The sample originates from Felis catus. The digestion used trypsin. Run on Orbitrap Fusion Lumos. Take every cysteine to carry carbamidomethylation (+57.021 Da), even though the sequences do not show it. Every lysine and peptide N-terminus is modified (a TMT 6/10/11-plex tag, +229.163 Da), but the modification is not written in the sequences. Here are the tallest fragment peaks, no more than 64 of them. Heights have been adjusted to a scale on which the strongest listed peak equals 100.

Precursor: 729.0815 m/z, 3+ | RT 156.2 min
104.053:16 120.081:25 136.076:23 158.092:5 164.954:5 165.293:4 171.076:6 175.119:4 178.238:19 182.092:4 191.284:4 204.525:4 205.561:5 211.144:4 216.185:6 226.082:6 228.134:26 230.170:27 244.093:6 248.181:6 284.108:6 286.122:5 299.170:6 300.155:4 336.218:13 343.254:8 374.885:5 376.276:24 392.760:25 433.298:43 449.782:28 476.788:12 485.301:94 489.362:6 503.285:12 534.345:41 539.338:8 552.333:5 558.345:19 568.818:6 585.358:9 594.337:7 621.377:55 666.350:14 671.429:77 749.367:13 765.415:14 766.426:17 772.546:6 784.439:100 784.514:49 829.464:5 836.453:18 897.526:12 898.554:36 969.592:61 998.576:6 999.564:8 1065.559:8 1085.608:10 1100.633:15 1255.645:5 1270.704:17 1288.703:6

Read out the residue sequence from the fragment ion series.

At charge 3+, a precursor m/z of 729.0815 gives a neutral mass of 2184.223 Da.

y-ion series, C-terminus onward, starting at 19.018 (water plus a proton):
y1 376.276: +357.258 = K(+229.16)
y2 433.298: +57.022 = G
y3 534.345: +101.047 = T
y4 621.377: +87.032 = S
y5 784.439: +163.062 = Y
y6 897.526: +113.087 = L/I
y7 998.576: +101.050 = T
y8 1085.608: +87.032 = S
Delta mass, final y ion to intact peptide (MH+): 1099.62 = an unread stretch

Start at 1.007 (a proton) and follow the b series from the N-terminus:
b1 343.254: +342.247 = L/I with the terminal +229.16
b3 558.345: +215.091 = a gap that could be N + T, or Q + S
b4 671.429: +113.084 = L/I
b5 784.514: +113.085 = L/I
b6 898.554: +114.040 = N
b7 969.592: +71.038 = A
b8 1100.633: +131.041 = M
b10 1288.703: +188.070 = a gap that could be G + M, or S + T

These singly charged ions give only part of the sequence: L<215.091>LLNAMSTLYSTGK. Any L could be I.

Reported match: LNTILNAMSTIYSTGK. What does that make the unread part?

215.091 = NT (calculated 215.091)
Peptide mass: 2184.223 Da (calculated).

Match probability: 99%
Peak identities:
376.28 y1
433.30 y2
534.35 y3
621.38 y4
784.44 y5
897.53 y6
998.58 y7
1085.61 y8
343.25 b1
558.35 b3
671.43 b4
784.51 b5
898.55 b6
969.59 b7
1100.63 b8
1288.70 b10
766.43 y5-H2O
1270.70 b10-H2O
228.13 internal LN
299.17 internal LNA
104.05 immonium M
136.08 immonium Y
230.17 intact tag